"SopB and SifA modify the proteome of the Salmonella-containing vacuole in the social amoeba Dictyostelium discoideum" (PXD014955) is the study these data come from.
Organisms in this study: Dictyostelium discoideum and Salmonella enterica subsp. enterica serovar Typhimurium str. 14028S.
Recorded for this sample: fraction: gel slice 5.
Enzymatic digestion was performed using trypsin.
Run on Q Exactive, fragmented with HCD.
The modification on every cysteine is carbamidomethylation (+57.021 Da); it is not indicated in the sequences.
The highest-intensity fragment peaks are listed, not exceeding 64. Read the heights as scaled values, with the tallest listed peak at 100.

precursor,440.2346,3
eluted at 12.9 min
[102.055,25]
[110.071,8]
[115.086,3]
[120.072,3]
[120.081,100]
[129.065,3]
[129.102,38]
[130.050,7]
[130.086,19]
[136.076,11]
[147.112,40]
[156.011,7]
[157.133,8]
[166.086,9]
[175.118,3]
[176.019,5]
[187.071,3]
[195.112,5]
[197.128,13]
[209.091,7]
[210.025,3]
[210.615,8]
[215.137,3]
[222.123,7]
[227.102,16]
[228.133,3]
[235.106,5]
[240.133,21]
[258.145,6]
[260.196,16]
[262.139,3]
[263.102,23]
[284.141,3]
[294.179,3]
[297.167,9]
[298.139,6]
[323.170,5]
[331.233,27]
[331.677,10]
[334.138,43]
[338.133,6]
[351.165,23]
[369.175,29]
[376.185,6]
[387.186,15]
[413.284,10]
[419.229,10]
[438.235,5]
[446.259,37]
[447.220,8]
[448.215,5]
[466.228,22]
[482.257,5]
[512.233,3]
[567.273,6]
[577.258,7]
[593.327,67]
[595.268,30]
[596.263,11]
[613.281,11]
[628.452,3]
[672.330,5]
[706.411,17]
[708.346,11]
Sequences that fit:
- EKEPEIFDAIK, 99%
Calculated mass: 1317.6816 Da | Protein: Phosphoenolpyruvate carboxykinase (ATP) (pckA, Q75JD5) | Species: Dictyostelium discoideum | Neutral mass: 1317.682 Da | Residues the ladder does not order: E1-K2, P4-E5
Peaks accounted for: 120.081 immonium F | 593.327 y5 | 334.138 int FDA | 147.112 y1 | 129.102 y1-H2O | 446.259 y4 | 595.268 b5-H2O | 369.175 b3-H2O | 331.233 y3 | 102.055 a1 | 263.102 int FD | 466.228 b4-H2O | 240.133 b2-H2O | 130.086 y1-NH3 | 706.411 y6 | 260.196 y2 | 227.102 int EP | 387.186 b3 | 613.281 b5 | 297.167 y5^2 | 447.220 int IFDA | 209.091 int EP-H2O | 376.185 int IFD | 298.139 b5-H2O^2 | 258.145 b2 | 235.106 int FD-CO | 187.071 int DA